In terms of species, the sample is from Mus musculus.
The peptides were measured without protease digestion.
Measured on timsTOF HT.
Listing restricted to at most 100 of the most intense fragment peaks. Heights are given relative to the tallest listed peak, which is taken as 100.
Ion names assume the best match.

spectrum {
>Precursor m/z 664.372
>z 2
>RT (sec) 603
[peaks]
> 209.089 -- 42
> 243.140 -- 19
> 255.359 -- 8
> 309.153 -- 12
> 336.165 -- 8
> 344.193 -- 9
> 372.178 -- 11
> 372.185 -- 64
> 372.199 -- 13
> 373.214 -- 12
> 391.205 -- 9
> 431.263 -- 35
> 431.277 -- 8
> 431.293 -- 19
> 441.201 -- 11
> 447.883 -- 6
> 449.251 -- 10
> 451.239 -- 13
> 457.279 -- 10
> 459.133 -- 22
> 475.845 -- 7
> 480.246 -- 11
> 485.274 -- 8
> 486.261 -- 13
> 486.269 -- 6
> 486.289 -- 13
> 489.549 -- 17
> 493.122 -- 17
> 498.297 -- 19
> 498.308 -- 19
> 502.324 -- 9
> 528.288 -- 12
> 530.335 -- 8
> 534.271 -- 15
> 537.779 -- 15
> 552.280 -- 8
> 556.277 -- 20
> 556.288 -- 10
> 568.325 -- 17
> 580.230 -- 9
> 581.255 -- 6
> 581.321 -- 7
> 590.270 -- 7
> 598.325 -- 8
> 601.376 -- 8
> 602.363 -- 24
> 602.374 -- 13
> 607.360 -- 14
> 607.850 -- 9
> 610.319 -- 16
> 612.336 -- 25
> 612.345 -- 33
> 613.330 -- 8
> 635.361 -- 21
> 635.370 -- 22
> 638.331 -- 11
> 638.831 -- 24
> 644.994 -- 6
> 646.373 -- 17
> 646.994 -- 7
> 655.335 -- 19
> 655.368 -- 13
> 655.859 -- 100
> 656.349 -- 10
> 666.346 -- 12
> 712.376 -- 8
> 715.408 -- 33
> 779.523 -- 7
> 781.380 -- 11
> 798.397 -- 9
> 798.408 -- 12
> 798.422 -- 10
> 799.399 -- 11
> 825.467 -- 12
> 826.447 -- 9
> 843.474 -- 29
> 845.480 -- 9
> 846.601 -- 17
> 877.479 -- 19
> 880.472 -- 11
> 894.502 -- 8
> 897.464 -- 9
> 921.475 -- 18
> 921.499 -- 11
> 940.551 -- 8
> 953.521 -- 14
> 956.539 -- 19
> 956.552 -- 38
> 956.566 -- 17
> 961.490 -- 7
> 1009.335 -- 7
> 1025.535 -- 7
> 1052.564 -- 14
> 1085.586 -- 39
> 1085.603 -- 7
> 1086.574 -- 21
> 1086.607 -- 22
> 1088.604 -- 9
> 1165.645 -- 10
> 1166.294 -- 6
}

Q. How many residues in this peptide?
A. It has 12 residues.

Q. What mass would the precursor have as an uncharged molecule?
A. 1326.729 Da [(m/z − 1.00728) × 2].

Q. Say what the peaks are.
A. y4 = 431.263 | y5 = 530.335 | y6 = 601.376 | y7 = 715.408 | y8 = 843.474 | y9 = 956.552 | y10 = 1085.603 | y11++ = 607.360 | b2 = 243.140 | b3 = 372.185 | b4 = 485.274 | b5 = 613.330 | b7 = 798.408 | b8 = 897.464 | b8++ = 449.251 | b9 = 1025.535 | y8-NH3 = 826.447 | b7-NH3 = 781.380 | a3 = 344.193 | a4 = 457.279 | parent-H2O++ = 655.368 | parent-NH3++ = 655.859

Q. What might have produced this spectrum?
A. NKEIQNAVQGVK
Conf.: firm, 99%

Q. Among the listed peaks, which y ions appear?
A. y4, y5, y6, y7, y8, y9, y10 and y11.

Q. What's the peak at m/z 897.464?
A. The ion observed at m/z 897.464 is b8. It represents the first 8 residues (NKEIQNAV), charge 1+.

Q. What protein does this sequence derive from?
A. Clusterin (Clu, Q06890), residues 42 to 53.

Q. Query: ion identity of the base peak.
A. Ion parent-NH3++ is the peak at m/z 655.859: the whole peptide after loss of ammonia.